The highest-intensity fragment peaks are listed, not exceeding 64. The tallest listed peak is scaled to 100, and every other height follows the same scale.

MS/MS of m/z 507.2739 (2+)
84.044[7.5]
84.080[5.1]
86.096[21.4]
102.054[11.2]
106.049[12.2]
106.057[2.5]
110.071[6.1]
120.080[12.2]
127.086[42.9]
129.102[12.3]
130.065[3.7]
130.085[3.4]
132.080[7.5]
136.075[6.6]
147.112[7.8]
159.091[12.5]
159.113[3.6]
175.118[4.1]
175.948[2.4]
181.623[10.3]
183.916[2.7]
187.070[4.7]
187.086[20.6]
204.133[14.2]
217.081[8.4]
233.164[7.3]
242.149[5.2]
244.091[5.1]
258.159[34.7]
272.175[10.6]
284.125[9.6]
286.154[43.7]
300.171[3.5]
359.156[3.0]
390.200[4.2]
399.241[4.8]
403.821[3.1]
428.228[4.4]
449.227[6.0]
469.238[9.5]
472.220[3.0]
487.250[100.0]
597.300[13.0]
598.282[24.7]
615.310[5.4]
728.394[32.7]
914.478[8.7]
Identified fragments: 84.044 (immonium E-H2O), 84.080 (immonium K-NH3), 86.096 (immonium L/I), 102.054 (immonium E), 129.102 (y1-H2O), 130.085 (y1-NH3), 147.112 (y1), 159.091 (immonium W), 187.070 (int. GE), 187.086 (y4-NH3(2+)), 204.133 (y2), 242.149 (int. IQ), 244.091 (int. GEG), 258.159 (a2), 272.175 (int. WI-CO), 284.125 (int. PGE), 286.154 (b2), 300.171 (int. WI), 390.200 (y4), 399.241 (b3), 428.228 (int. WIQ), 449.227 (y8-NH3(2+)), 469.238 (y5-H2O), 487.250 (y5), 597.300 (y6-H2O), 598.282 (y6-NH3), 615.310 (y6), 728.394 (y7), 914.478 (y8)
Call: VWIQPGEGK [firm, 99%]
Modified residues: none
Calculated monoisotopic mass: 1012.5342 Da
Share of listed intensity explained: 76%
Precursor neutral mass: 1012.533 Da

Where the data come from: The sample under study is from Arabidopsis thaliana. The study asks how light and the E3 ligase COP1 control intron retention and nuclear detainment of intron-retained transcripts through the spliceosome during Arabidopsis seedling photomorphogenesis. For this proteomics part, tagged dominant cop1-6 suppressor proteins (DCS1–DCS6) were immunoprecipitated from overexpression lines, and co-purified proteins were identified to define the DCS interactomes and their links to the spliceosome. Experimental condition: genotype: DCS3 overexpression (HA tag); treatment: immunoprecipitation bait DCS3 (HA tag). The digest was prepared with trypsin. Run on Orbitrap Fusion, fragmented with HCD.